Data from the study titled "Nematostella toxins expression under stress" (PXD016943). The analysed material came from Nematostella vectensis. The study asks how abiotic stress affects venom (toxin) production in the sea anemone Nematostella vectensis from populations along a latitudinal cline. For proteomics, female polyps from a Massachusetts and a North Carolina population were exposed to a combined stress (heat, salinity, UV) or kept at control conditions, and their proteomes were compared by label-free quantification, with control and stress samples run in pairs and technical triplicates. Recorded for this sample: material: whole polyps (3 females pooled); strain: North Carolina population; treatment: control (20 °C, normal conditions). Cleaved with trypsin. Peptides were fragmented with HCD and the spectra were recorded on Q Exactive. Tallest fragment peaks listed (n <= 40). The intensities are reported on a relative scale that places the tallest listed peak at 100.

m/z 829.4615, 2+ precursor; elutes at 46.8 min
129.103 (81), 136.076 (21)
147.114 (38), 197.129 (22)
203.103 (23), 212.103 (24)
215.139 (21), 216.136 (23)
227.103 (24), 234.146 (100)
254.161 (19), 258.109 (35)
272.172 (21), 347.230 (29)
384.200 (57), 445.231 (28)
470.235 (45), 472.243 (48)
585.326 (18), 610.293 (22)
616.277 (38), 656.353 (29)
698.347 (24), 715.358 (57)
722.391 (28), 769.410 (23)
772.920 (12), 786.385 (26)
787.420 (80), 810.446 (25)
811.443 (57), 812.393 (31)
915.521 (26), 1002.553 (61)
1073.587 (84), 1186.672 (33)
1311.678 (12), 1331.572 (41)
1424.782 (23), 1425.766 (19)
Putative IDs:
* LTEQLASKPDEVISK 0.99
Mods: none; Molecular formula: C72H124N18O26; Monoisotopic mass: 1656.8934 Da; Error: +9.1 ppm; Intensity explained: 59%; Cleavages seen: 10 of 14; Species: Nematostella vectensis
Identified fragments: y1-H2O at 129.103 | y1 at 147.114 | b2-H2O at 197.129 | b2 at 215.139 | y2-H2O at 216.136 | y2 at 234.146 | internal-EQ at 258.109 | y3 at 347.230 | b4 at 472.243 | b5 at 585.326 | b6 at 656.353 | y13 2+ at 722.391 | y7-H2O at 769.410 | y14 2+ at 772.920 | y7 at 787.420 | y8 at 915.521 | y9 at 1002.553 | y10 at 1073.587 | y11 at 1186.672 | b12 at 1311.678 | b13 at 1424.782 | y13-H2O at 1425.766